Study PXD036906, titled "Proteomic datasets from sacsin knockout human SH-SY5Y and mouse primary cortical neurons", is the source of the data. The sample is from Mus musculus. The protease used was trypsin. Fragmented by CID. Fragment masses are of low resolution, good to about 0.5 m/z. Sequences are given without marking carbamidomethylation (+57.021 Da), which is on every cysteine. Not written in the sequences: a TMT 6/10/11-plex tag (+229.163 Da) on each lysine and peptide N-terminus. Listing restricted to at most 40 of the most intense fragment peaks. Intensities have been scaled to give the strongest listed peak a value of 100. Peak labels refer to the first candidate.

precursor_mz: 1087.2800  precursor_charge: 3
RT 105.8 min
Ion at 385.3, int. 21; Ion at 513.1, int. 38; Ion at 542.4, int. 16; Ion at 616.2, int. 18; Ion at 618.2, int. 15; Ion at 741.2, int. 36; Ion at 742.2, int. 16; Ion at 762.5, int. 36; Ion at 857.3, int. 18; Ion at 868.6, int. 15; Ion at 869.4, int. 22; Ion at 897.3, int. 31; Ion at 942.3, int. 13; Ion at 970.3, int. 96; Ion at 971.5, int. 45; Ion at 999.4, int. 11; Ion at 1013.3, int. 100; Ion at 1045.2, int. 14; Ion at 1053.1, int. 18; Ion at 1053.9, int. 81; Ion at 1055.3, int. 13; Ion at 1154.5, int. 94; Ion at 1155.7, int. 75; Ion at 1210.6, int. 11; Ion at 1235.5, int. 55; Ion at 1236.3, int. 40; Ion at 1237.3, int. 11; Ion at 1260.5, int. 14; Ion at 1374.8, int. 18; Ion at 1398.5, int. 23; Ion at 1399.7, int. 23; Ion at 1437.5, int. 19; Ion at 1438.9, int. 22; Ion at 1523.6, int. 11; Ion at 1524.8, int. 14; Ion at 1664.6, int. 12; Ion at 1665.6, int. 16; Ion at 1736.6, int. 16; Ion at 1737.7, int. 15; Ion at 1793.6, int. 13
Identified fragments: 513.1 y4, 741.2 y6, 897.3 y8, 1235.5 y11, 618.2 y11 2+, 1398.5 y12, 869.4 y15 2+, 1053.9 y19 2+, 616.2 b4, 857.3 b6, 970.3 b7, 542.4 b8 2+, 1154.5 b9, 1523.6 b13, 762.5 b13 2+, 1013.3 b17 2+, 1210.6 b21 2+, 1260.5 b22 2+, 942.3 a7, 742.2 y6 isotope, 971.5 b7 isotope, 1155.7 b9 isotope, 1236.3 y11 isotope, 1399.7 y12 isotope
Putative IDs:
  SLADQLLIAPANSPLQYPLQGVEVQPLR | strong
PTMs: only the fixed ones; Calculated monoisotopic mass: 3258.8179 Da; Backbone bonds with an ion: 12 of 27; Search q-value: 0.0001; From protein: Beta-1,4 N-acetylgalactosaminyltransferase 1 (B4galnt1, Q09200); Residues: 131-158; Species: Mus musculus; Order taken from the database: S1-D4, Q5-L6, P10-S13, P14-Q16, P18-Q20, E23-V24, Q25-R28